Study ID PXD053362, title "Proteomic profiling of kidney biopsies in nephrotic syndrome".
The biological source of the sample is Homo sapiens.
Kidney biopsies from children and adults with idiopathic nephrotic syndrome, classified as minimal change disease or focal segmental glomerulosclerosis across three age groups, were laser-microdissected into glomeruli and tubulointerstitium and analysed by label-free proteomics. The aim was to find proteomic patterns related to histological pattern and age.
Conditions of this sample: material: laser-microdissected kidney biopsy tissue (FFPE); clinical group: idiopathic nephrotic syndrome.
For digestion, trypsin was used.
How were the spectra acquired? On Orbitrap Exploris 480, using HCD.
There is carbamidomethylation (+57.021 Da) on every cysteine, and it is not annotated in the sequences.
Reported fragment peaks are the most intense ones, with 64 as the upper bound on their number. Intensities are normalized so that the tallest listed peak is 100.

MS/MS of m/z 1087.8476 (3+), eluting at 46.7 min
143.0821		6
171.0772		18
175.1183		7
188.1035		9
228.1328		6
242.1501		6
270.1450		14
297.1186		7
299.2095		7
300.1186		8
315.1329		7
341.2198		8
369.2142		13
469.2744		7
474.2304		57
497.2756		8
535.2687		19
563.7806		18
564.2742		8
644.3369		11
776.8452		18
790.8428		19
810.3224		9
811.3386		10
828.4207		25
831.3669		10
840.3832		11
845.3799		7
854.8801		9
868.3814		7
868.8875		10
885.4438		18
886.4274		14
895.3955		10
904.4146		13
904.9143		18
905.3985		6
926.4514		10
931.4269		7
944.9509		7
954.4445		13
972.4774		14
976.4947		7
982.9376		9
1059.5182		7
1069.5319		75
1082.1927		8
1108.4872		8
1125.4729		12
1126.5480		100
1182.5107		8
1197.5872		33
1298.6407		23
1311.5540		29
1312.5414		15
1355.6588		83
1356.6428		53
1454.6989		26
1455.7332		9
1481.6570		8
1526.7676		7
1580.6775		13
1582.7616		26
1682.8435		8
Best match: GP(ox)SGP(ox)P(ox)GP(ox)DGNKGEP(ox)GVVGAVGTAGPSGPSGLP(ox)GER - 70%
Neutral mass: 3260.521 Da
Peak labels:
143.0821		6 a2+
171.0772		18 b2+
175.1183		7 y1+
188.1035		9 ?
228.1328		6 int(VGA)
242.1501		6 ?
270.1450		14 int(P(ox)GV)
297.1186		7 b4-H2O+
299.2095		7 ?
300.1186		8 int(GEP(ox))
315.1329		7 b4+
341.2198		8 ?
369.2142		13 int(P(ox)GVV)
469.2744		7 ?
474.2304		57 y4+
497.2756		8 int(P(ox)GVVGA)
535.2687		19 y11++
563.7806		18 y12++
564.2742		8 ?
644.3369		11 y6+
776.8452		18 ?
790.8428		19 b17++
810.3224		9 ?
811.3386		10 ?
828.4207		25 y8+
831.3669		10 b18-H2O++
840.3832		11 b18++
845.3799		7 ?
854.8801		9 ?
868.3814		7 ?
868.8875		10 b19++
885.4438		18 y9+
886.4274		14 ?
895.3955		10 b20-H2O++
904.4146		13 b20++
904.9143		18 b20++ 13C
905.3985		6 ?
926.4514		10 ?
931.4269		7 ?
944.9509		7 b21-H2O++
954.4445		13 ?
972.4774		14 y10+
976.4947		7 ?
982.9376		9 ?
1059.5182		7 ?
1069.5319		75 y11+
1082.1927		8 prec-NH3+++
1108.4872		8 ?
1125.4729		12 b12+
1126.5480		100 y12+
1182.5107		8 b13+
1197.5872		33 y13+
1298.6407		23 y14+
1311.5540		29 b14+
1312.5414		15 ?
1355.6588		83 y15+
1356.6428		53 ?
1454.6989		26 y16+
1455.7332		9 ?
1481.6570		8 ?
1526.7676		7 ?
1580.6775		13 b17+
1582.7616		26 y18+
1682.8435		8 ?